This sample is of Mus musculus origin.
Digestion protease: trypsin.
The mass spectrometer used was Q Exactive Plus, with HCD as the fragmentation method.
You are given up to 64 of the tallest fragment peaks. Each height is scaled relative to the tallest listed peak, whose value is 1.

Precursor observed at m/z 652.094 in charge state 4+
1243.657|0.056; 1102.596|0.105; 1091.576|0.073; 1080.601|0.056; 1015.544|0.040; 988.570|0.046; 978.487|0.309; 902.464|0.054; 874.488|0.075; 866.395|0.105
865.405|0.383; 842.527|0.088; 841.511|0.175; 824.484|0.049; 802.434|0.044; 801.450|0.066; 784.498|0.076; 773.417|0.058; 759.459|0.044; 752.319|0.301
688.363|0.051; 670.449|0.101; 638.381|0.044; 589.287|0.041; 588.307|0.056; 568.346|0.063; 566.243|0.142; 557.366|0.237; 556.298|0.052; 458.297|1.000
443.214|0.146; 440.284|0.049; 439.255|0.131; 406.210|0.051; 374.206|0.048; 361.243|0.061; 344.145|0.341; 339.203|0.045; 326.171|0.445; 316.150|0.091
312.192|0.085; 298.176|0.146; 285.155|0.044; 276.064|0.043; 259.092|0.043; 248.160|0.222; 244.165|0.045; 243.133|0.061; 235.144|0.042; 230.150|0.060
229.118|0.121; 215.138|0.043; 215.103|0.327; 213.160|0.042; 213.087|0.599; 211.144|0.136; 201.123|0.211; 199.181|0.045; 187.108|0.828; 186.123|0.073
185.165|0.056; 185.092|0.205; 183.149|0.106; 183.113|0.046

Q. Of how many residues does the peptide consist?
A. The peptide is 23 residues long.

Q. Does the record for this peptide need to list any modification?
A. Yes, modified as follows: carbamidomethylation on C14.

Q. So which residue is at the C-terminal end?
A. Lysine, written K.

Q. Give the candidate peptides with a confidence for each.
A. DVEVLEGKPIYVDC(cam)FGNLVPLTK, secure, 99%

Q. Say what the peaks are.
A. 183.15 [int(PI-CO)], 185.17 [int(VL-CO)], 186.12 [int(GK)], 187.11 [a2], 201.12 [int(VE-CO)], 211.14 [int(PI)], 213.16 [int(VL)], 215.10 [b2], 215.14 [int(LT)], 229.12 [int(VE)], 230.15 [y2-H2O], 243.13 [int(LE)], 248.16 [y2], 276.06 [int(DC(cam))], 285.16 [int(GNL)], 312.19 [int(PLT)], 316.15 [a3], 344.15 [b3], 361.24 [y3], 374.21 [int(PIY)], 440.28 [y4-H2O], 443.21 [b4], 458.30 [y4], 556.30 [b5], 557.37 [y5], 670.45 [y6], 784.50 [y7], 824.48 [y8-NH3], 841.51 [y8], 1080.60 [b10], 1243.66 [b11]

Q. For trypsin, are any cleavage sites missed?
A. It has none.

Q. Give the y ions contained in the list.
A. y2, y3, y4, y5, y6, y7 and y8.